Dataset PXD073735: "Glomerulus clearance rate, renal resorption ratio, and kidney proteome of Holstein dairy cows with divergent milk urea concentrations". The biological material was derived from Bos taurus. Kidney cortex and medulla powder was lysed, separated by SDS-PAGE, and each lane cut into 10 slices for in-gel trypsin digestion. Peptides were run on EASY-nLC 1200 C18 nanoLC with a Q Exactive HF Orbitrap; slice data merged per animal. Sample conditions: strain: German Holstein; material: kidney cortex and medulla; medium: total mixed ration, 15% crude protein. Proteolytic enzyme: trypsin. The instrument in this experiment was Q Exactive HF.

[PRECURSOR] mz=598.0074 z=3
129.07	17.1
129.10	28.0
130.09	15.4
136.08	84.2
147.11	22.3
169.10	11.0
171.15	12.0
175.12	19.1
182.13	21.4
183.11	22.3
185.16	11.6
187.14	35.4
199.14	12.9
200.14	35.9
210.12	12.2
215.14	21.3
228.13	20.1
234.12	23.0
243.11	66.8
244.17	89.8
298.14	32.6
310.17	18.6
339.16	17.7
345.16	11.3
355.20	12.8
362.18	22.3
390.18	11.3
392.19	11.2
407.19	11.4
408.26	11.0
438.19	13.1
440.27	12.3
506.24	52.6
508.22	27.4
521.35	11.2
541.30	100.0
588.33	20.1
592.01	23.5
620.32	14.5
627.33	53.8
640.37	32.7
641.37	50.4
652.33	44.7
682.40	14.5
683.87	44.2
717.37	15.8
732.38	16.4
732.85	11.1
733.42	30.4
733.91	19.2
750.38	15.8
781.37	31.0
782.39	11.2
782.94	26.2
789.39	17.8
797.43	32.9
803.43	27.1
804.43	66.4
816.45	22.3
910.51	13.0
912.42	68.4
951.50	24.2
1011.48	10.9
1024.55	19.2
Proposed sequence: QVVVITQNIDELHRK (confidence 0.99)
Calculated mass: 1791.0003 Da | Precursor mass error: +0.0 ppm | Explained intensity: 26% | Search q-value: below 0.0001 | Protein: NAD-dependent protein deacylase sirtuin-5, mitochondrial (SIRT5, Q3ZBQ0) | Species: Bos taurus | Precursor neutral mass: 1791.000 Da
Peak identities: 129.10 [y1-18], 130.09 [y1-17], 147.11 [y1], 200.14 [a2], 210.12 [b2-18], 228.13 [b2], 310.17 [b3-17], 408.26 [b4-18], 440.27 [y3], 521.35 [b5-18], 592.01 [precursor-18^3], 627.33 [y10^2], 682.40 [y5], 683.87 [y11^2], 733.42 [y12^2], 782.94 [y13^2], 797.43 [y6], 910.51 [y7], 1024.55 [y8]
Probably co-isolated: AGNFYVPAEPK, 2+, precursor 596.80. Ions: 129.07 [b2], 243.11 [b3], 244.17 [y2], 390.18 [b4], 541.30 [y5], 640.37 [y6], 803.43 [y7]